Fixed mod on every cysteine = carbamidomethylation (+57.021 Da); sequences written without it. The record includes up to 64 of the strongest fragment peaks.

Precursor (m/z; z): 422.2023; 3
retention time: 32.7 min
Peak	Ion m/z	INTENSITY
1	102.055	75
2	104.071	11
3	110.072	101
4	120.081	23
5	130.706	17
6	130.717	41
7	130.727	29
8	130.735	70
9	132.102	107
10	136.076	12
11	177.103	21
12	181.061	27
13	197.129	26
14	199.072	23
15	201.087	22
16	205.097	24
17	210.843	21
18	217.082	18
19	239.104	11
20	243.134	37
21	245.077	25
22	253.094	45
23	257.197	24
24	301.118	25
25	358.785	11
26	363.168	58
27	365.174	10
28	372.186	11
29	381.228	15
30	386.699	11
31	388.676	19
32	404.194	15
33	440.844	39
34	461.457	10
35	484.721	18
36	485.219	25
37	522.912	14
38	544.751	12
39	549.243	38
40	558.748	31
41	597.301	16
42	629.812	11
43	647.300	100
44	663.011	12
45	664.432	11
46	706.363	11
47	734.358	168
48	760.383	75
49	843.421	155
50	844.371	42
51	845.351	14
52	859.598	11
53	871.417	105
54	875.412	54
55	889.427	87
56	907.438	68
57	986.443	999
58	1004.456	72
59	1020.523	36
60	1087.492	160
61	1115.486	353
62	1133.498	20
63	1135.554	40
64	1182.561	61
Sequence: EDLTRHHDEL
Assignment confidence: 99%
Mods: none | Elemental formula: C52H81N17O20 | Monoisotopic mass: 1263.5844 Da | Cleavages seen: 6 of 9 | Taxon: Homo sapiens | Measured neutral mass: 1263.585 Da | Order not shown by the fragments: T4-H7
Peak labels: y1 = 132.102; y7 = 907.438; y8 = 1020.523; y9 = 1135.554; b2 = 245.077; b7 = 889.427; b8 = 1004.456; b9 = 1133.498; y2-H2O = 243.134; b5-H2O = 597.301; b6-H2O = 734.358; b7-H2O = 871.417; b8-H2O = 986.443; b9-H2O = 1115.486; a1 = 102.055; a2 = 217.082; int HD = 253.094; H immonium = 110.072

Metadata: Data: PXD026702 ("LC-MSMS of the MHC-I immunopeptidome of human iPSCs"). This one is from Homo sapiens. Sample conditions: strain: Fibro-iPSC; material: cells; treatment: untreated; extract: MHC class I immunoprecipitation (W6/32). The spectra come from peptides that were not subjected to protease digestion. The spectra were recorded on Q Exactive HF.